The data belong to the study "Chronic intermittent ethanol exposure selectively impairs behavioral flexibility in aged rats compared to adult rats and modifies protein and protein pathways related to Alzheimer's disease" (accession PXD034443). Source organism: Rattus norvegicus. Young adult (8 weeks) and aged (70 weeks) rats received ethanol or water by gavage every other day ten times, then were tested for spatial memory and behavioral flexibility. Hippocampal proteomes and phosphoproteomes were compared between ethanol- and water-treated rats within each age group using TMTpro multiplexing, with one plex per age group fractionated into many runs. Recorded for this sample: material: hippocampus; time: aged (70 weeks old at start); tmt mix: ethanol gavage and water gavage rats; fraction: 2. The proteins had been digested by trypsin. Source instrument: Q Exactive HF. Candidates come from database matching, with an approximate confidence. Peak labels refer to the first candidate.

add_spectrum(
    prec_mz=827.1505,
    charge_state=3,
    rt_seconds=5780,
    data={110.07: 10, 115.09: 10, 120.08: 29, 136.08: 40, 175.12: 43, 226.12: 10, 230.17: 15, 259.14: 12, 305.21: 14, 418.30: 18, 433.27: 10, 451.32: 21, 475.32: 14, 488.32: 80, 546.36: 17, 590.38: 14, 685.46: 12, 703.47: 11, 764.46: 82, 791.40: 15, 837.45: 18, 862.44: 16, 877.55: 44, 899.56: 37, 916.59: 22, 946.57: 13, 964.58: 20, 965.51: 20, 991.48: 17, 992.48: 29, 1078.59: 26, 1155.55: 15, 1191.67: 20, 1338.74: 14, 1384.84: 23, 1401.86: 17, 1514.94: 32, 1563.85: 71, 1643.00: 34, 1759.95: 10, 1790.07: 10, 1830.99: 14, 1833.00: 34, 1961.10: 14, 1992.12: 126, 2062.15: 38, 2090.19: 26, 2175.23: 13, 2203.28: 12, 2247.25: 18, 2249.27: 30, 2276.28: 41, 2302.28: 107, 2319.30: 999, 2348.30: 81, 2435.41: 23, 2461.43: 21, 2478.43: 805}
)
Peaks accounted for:
- y(1), 175.12
- y(4), 488.32
- y(7), 837.45
- y(8), 965.51
- y(9), 1078.59
- y(10), 1191.67
- y(11), 1338.74
- y(13), 1563.85
- y(17), 1961.10
- y(18), 2062.15
- b(1), 418.30
- b(3), 590.38
- b(4), 703.47
- b(6), 916.59
- b(10), 1401.86
- b(11), 1514.94
- b(12), 1643.00
- b(13), 1790.07
- b(15), 1992.12
- y(2)-NH3, 259.14
- y(15)-NH3, 1759.95
- b(4)-H2O, 685.46
- b(6)-NH3, 899.56
- b(10)-NH3, 1384.84
- immonium F, 120.08
- intact tag, 305.21
Sequence: [TMTpro]-LTALGRPQFLLQFSDVLTR
Assignment confidence: 99%
Modified residues: a TMTpro tag on the N-terminus; Chemical formula: C108[13C]7H188N28[15N]2O30; Precursor error: +0.5 ppm; Bond coverage: 13 of 18; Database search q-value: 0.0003; Source protein: Proline dehydrogenase (Prodh, F1MAR6); Organism: Rattus norvegicus